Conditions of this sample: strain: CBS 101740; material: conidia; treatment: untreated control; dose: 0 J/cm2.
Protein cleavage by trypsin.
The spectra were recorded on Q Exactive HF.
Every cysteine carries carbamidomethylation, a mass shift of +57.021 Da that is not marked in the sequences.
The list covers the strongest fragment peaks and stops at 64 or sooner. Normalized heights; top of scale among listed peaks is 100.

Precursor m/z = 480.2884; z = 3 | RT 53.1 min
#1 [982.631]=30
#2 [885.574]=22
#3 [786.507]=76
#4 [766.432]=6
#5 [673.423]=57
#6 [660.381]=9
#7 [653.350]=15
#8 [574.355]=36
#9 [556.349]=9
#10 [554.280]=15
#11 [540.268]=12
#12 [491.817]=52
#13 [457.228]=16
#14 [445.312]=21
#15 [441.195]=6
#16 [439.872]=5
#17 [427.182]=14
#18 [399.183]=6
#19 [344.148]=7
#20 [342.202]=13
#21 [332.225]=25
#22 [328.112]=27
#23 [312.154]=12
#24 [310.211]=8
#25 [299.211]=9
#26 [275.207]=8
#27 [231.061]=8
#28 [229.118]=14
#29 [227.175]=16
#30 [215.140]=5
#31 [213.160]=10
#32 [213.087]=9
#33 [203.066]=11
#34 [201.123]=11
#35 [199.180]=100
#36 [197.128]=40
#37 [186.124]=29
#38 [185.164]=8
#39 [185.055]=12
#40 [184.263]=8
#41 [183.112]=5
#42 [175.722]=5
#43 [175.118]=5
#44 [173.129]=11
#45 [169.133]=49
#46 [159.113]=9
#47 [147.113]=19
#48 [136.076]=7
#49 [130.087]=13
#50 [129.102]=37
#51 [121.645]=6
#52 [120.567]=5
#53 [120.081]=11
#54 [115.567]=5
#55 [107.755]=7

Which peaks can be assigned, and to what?
y1+ = 147.113, y2+ = 275.207, y3+ = 332.225, y4+ = 445.312, y5+ = 574.355, y6+ = 673.423, y7+ = 786.507, y8+ = 885.574, y9+ = 982.631, y9++ = 491.817, b2+ = 227.175, b3+ = 342.202, b4+ = 457.228, b5+ = 554.280, b6+ = 653.350, b7+ = 766.432, y1-H2O+ = 129.102, y1-NH3+ = 130.087, y5-H2O+ = 556.349, a2+ = 199.180, internal-PV-CO = 169.133, internal-VL-CO = 185.164, internal-GK = 186.124, internal-PV = 197.128, internal-ID-CO = 201.123, internal-DD-CO = 203.066, internal-DP = 213.087, internal-VL = 213.160, internal-ID = 229.118, internal-DD = 231.061, internal-PVL = 310.211, internal-DPV = 312.154, internal-DDP = 328.112, internal-DDPV = 427.182, internal-IDDP = 441.195

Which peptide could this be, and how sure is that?
LIDDPVLVEIGKK 0.99